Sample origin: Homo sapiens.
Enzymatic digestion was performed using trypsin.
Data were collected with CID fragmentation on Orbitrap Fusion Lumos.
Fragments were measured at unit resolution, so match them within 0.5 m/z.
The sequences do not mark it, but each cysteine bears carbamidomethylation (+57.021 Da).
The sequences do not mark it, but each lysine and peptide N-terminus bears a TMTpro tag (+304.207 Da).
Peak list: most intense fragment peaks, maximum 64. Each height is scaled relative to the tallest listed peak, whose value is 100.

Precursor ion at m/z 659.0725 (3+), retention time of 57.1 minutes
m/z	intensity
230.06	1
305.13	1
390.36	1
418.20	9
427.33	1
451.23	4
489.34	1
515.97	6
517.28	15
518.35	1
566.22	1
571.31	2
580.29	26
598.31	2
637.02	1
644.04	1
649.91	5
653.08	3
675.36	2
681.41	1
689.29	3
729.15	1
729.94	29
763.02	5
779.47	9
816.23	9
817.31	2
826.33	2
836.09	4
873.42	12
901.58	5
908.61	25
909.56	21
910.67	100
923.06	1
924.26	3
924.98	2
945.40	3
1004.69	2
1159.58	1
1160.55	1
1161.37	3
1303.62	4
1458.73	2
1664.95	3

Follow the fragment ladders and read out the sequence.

For precursor m/z 659.0725 and charge 3+: neutral mass 1974.196 Da.

In the y series, reading runs from the C-terminus and begins at water plus a proton (19.018):
y1 451.23: +432.21 = K(+304.21)
y2 598.31: +147.08 = F
y4 1159.58: +561.27 = possibly E + K(+304.21) (order not shown)
y(n) 1458.73: +299.15 = possibly L/I + W (order not shown)
Final y -> MH+: 516.47 = possibly D + P, or L/I + V, after taking off the terminal +304.21 (order not shown)

The b series goes from the N-terminus, and its starting value is a proton (1.007):
b1 418.20: +417.19 = L/I with the terminal +304.21
b2 517.28: +99.08 = V
b(n) 816.23: +298.95 = possibly L/I + W (order not shown)
b(n) 945.40: +129.17 = E
Beyond the last b ion, up to the whole peptide (MH+, less water): 1011.79 = an unread stretch

From b 945.40, y 598.31 and the neutral mass: 432.50 = K(+304.21)

From these steps alone: LV<298.95>EKFK. Any L could be I.

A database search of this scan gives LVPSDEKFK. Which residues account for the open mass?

298.95 = PSD (calculated 299.112)
The whole peptide comes to 1974.197 Da, against 1974.196 measured.

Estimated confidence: 0.99
Ions assigned: {"418.20": "b1", "451.23": "y1", "489.34": "a2", "515.97": "y3++", "517.28": "b2", "518.35": "b2 isotope", "571.31": "y4-H2O++", "580.29": "y4++ or y2-H2O", "598.31": "y2", "653.08": "parent-H2O+++", "689.29": "b7++", "729.94": "y7++", "763.02": "b8++", "779.47": "y8++", "816.23": "b5", "817.31": "b5 isotope", "945.40": "b6", "1159.58": "y4", "1458.73": "y7"}